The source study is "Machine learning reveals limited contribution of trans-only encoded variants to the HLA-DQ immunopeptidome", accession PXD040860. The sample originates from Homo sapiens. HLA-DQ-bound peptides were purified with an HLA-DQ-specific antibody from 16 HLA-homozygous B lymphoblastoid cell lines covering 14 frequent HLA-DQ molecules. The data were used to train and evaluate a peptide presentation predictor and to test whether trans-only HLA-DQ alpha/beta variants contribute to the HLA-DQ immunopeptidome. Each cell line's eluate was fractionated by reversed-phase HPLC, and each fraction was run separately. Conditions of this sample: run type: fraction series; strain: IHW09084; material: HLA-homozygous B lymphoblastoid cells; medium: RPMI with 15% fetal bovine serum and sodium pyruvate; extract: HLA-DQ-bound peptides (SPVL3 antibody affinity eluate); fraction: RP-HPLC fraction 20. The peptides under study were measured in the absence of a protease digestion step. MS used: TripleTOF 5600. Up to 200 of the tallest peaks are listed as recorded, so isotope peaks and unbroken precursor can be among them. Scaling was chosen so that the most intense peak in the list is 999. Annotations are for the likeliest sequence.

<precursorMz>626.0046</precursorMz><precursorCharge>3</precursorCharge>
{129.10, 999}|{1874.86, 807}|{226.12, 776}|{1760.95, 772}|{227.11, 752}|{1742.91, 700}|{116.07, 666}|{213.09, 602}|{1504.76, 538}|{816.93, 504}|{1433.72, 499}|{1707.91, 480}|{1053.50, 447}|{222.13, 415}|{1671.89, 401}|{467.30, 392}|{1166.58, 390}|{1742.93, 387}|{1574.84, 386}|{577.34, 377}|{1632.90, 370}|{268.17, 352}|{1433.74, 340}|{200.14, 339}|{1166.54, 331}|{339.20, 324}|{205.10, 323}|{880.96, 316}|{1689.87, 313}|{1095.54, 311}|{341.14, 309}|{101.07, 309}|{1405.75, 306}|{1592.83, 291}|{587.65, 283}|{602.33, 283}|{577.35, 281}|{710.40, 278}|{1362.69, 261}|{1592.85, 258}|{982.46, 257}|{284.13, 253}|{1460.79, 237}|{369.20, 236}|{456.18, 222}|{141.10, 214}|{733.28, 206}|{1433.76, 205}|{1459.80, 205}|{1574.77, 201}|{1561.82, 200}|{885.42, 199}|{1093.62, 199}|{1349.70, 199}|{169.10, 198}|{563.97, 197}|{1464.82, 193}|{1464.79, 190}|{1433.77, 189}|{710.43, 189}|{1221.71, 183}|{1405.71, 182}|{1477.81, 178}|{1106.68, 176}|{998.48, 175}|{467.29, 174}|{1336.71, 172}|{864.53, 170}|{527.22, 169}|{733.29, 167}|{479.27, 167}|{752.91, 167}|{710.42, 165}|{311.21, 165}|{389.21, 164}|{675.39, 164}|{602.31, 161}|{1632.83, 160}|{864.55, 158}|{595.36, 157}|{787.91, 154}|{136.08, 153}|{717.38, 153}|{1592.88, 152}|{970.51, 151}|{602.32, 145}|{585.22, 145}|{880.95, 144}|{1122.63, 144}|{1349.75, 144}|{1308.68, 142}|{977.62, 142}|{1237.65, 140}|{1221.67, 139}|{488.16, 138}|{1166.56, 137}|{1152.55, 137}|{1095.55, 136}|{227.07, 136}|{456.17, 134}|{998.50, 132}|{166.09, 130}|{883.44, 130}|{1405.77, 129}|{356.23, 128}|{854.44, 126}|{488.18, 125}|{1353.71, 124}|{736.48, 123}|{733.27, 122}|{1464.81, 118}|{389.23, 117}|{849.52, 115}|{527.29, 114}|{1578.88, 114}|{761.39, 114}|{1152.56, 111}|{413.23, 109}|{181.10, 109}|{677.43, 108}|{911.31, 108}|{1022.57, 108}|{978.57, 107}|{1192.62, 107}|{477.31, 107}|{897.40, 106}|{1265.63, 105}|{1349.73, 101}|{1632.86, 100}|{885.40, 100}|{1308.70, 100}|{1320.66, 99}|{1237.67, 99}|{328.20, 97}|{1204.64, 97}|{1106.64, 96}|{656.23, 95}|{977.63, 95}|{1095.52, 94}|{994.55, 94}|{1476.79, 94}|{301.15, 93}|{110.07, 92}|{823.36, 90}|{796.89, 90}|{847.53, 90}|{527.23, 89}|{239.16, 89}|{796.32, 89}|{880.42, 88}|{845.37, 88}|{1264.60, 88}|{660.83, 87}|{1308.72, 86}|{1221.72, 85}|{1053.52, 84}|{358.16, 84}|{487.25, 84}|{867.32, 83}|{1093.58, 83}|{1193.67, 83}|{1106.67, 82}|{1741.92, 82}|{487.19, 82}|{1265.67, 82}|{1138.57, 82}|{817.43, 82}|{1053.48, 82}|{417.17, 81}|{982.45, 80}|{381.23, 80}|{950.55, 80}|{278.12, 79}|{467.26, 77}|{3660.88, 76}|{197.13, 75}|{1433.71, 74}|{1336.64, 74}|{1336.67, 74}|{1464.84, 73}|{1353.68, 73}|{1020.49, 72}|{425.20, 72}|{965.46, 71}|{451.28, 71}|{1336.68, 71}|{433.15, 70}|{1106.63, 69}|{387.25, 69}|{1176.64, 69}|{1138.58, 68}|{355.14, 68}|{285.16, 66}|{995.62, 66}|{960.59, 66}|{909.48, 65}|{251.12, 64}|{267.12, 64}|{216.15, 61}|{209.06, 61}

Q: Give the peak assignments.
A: y1 +P = 116.07, y7 = 710.42, y12++ = 675.39, y13 +D = 1464.82, y14 +Q = 1592.88, y15 +D = 1707.91, b2 +AP = 169.10, b3 +D = 284.13, b5 +QD = 527.22, b8 +EIQ = 897.40, b9 +R = 1053.50, b10 +L = 1166.58, b12 +PG = 1320.66, b12++ = 660.83, b13 +L = 1433.74, b13++ = 717.38, b14 +A = 1504.76, b14++ = 752.91, b15 +K = 1632.90, b15++ = 816.93, b16 +Q = 1760.95, b16++ = 880.96, y2-H2O = 226.12, y2-NH3 = 227.11, y14-H2O = 1574.84, y15-H2O = 1689.87, b16-H2O = 1742.93, a2 = 141.10, a10 = 1138.58, a13 = 1405.75, a14 = 1476.79, internal LPG = 268.17, internal AKQ = 328.20, internal PDQ = 341.14, internal DEI = 358.16, internal PGLAK = 467.30, internal DQDE = 488.16, internal PDQDE = 585.22, b15++ 13C = 817.43

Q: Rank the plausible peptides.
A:
- APDQDEIQRLPGLAKQP 99%

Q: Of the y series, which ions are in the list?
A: y1, y7, y12, y13, y14 and y15.

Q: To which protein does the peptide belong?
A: Lysosomal protective protein (CTSA, P10619), residues 29 to 45.

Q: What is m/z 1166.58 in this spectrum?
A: m/z 1166.58 is labelled b10, which refers to the first 10 residues (APDQDEIQRL), charge 1+.

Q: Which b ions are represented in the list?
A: b2, b3, b5, b8, b9, b10, b12, b13, b14, b15 and b16.